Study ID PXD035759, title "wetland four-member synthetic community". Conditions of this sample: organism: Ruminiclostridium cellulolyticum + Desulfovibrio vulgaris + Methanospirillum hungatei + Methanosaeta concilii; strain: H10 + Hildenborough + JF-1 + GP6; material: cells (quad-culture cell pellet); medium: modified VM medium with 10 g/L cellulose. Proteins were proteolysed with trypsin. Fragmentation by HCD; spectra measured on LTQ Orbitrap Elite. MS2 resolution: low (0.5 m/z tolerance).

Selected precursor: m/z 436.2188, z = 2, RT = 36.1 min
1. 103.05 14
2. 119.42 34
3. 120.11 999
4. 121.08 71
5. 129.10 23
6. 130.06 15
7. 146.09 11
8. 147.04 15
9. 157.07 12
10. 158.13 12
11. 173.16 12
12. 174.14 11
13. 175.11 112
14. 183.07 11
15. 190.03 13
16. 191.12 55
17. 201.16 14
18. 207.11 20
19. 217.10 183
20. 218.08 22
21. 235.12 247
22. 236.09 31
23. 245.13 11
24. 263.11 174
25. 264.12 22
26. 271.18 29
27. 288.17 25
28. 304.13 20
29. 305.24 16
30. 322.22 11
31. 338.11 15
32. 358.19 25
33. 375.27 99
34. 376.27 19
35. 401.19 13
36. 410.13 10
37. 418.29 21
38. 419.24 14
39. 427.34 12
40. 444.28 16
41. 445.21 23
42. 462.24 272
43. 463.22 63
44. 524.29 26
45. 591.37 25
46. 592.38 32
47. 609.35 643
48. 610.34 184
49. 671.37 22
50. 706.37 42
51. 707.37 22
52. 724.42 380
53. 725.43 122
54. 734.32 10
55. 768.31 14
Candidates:
1. FDFSSLR: 99%
Monoisotopic mass: 870.4236 Da; Precursor error: -0.6 ppm; Share of listed intensity explained: 58%; Cleavages seen: 6 of 6; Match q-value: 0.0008; Precursor neutral mass: 870.423 Da; Order not shown by the fragments: none
Ion assignments:
1. 103.05 14 (unassigned)
2. 119.42 34 (unassigned)
3. 120.11 999 (unassigned)
4. 121.08 71 (unassigned)
5. 129.10 23 (unassigned)
6. 130.06 15 (unassigned)
7. 146.09 11 (unassigned)
8. 147.04 15 (unassigned)
9. 157.07 12 (unassigned)
10. 158.13 12 (unassigned)
11. 173.16 12 (unassigned)
12. 174.14 11 (unassigned)
13. 175.11 112 (y1)
14. 183.07 11 (unassigned)
15. 190.03 13 (unassigned)
16. 191.12 55 (unassigned)
17. 201.16 14 (unassigned)
18. 207.11 20 (unassigned)
19. 217.10 183 (unassigned)
20. 218.08 22 (unassigned)
21. 235.12 247 (a2)
22. 236.09 31 (unassigned)
23. 245.13 11 (unassigned)
24. 263.11 174 (b2)
25. 264.12 22 (unassigned)
26. 271.18 29 (y2-NH3)
27. 288.17 25 (y2)
28. 304.13 20 (unassigned)
29. 305.24 16 (unassigned)
30. 322.22 11 (unassigned)
31. 338.11 15 (unassigned)
32. 358.19 25 (y3-NH3)
33. 375.27 99 (y3)
34. 376.27 19 (y3 13C)
35. 401.19 13 (unassigned)
36. 410.13 10 (unassigned)
37. 418.29 21 (unassigned)
38. 419.24 14 (unassigned)
39. 427.34 12 (unassigned)
40. 444.28 16 (unassigned)
41. 445.21 23 (y4-NH3)
42. 462.24 272 (y4)
43. 463.22 63 (y4 13C)
44. 524.29 26 (unassigned)
45. 591.37 25 (y5-H2O)
46. 592.38 32 (y5-NH3)
47. 609.35 643 (y5)
48. 610.34 184 (y5 13C)
49. 671.37 22 (unassigned)
50. 706.37 42 (y6-H2O)
51. 707.37 22 (unassigned)
52. 724.42 380 (y6)
53. 725.43 122 (y6 13C)
54. 734.32 10 (unassigned)
55. 768.31 14 (unassigned)